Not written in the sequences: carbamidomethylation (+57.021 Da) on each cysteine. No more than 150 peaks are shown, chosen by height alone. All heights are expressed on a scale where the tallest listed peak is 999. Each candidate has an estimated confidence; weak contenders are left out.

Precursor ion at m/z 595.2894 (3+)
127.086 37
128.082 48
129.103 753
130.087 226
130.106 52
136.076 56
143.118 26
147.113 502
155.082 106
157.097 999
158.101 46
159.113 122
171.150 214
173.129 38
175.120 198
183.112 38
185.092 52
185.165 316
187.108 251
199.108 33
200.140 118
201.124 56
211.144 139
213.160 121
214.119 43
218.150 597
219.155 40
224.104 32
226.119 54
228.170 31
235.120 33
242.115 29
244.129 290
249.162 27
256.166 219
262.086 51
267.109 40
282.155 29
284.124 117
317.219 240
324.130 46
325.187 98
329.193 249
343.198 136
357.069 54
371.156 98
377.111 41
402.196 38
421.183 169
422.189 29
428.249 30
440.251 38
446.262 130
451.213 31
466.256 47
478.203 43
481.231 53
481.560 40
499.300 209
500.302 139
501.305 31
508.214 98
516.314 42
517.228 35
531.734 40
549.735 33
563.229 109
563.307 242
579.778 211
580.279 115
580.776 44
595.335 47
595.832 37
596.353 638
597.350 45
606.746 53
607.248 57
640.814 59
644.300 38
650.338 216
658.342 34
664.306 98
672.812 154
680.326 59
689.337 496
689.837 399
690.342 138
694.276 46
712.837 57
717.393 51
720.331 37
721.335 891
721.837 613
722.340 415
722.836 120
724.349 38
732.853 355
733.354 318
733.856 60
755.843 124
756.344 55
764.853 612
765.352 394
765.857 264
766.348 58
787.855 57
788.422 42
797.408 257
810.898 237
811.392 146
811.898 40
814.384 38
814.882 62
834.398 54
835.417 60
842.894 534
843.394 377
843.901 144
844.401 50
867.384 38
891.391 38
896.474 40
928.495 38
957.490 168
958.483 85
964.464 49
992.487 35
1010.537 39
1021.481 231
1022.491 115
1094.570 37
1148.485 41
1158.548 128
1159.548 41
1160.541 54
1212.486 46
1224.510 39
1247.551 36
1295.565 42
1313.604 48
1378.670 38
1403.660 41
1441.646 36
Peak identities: [(147.113, "y1 +K"), (218.150, "y2 +A"), (317.219, "y3 +V"), (159.113, "y3²⁺"), (446.262, "y4 +E"), (835.417, "y7 +IM[+15.9949]E"), (964.464, "y8 +E"), (1021.481, "y9 +G"), (1158.548, "y10 +H"), (579.778, "y10²⁺"), (644.300, "y11²⁺ +E"), (672.812, "y12²⁺ +G"), (721.335, "y13²⁺ +P"), (764.853, "y14²⁺ +S"), (814.384, "y15²⁺ +V"), (842.894, "y16²⁺ +G"), (157.097, "b2 +VG"), (256.166, "b3 +V"), (343.198, "b4 +S"), (440.251, "b5 +P"), (130.087, "y1-NH3"), (200.140, "y2-H2O"), (201.124, "y2-NH3"), (428.249, "y4-H2O"), (658.342, "y6-CH4SO"), (957.490, "y9-CH4SO"), (640.814, "y12-CH4SO²⁺"), (689.337, "y13-CH4SO²⁺"), (732.853, "y14-CH4SO²⁺"), (755.843, "y14-H2O²⁺"), (810.898, "y16-CH4SO²⁺"), (325.187, "b4-H2O"), (129.103, "a2"), (228.170, "a3"), (127.086, "int. PG-CO"), (155.082, "int. PG"), (185.092, "int. SP"), (187.108, "int. VS"), (224.104, "int. SPG-H2O"), (226.119, "int. GVS-H2O"), (242.115, "int. SPG"), (244.129, "int. GVS"), (267.109, "int. EH"), (284.124, "int. PGE"), (324.130, "int. GEH"), (371.156, "int. SPGE"), (421.183, "int. PGEH"), (478.203, "int. PGEHG"), (607.248, "int. PGEHGE"), (130.106, "a2+i"), (158.101, "b2+i"), (219.155, "y2+i"), (422.189, "int. PGEH+i"), (580.279, "y10²⁺+i"), (580.776, "y10²⁺+2i"), (689.837, "y13-CH4SO²⁺+i"), (690.342, "y13-CH4SO²⁺+2i"), (721.837, "y13²⁺+i"), (722.340, "y13²⁺+2i"), (722.836, "y13²⁺+3i"), (733.354, "y14-CH4SO²⁺+i"), (733.856, "y14-CH4SO²⁺+2i"), (756.344, "y14-H2O²⁺+i"), (765.352, "y14²⁺+i"), (765.857, "y14²⁺+2i"), (811.392, "y16-CH4SO²⁺+i"), (811.898, "y16-CH4SO²⁺+2i"), (814.882, "y15²⁺+i"), (843.394, "y16²⁺+i"), (843.901, "y16²⁺+2i"), (844.401, "y16²⁺+3i"), (1022.491, "y9+i"), (1159.548, "y10+i")]
Interpretation: VGVSPGEHGEIM[+15.9949]EEVAK (99%)
Monoisotopic mass: 1782.8458 Da
Error: +0.3 ppm
Share of listed intensity explained: 72%
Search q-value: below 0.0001
Protein: Lipoprotein, YaeC family (Pden_4308, A1BA28)
Residues: 31-47
Organism: Paracoccus denitrificans
Residues the ladder does not order: I11-E13

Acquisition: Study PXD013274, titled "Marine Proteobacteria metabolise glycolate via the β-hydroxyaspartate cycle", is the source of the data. The sample was sourced from Paracoccus denitrificans PD1222. The sample: strain: PD1222; material: cells; time: mid-exponential phase; extract: SDS lysate, tryptic peptides (SP3). Cleaved with trypsin. Instrument: Q Exactive.